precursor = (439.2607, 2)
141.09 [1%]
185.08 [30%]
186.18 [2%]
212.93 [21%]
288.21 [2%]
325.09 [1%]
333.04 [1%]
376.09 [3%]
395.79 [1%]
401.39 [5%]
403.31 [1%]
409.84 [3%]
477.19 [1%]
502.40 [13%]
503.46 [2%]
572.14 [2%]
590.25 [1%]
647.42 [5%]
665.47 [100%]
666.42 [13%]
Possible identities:
  (+26.02)-SVYTILR - 0.55
  anything else - 0.45
Peak annotations:
- 185.08: a2
- 212.93: b2
- 288.21: y2
- 376.09: b3
- 401.39: y3
- 477.19: b4
- 502.40: y4
- 503.46: y4 isotope
- 572.14: b5-H2O
- 647.42: y5-H2O
- 665.47: y5
- 666.42: y5 isotope

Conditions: The sample was obtained from Bacillus subtilis subsp. subtilis str. 168. Sample conditions: strain: 168; material: cells; medium: LB; extract: anti-FLAG affinity pull-down, in-gel tryptic digest. Enzyme used for proteolysis: trypsin. Run on Q Exactive Plus. Expect fragment mass errors of up to 0.5 m/z.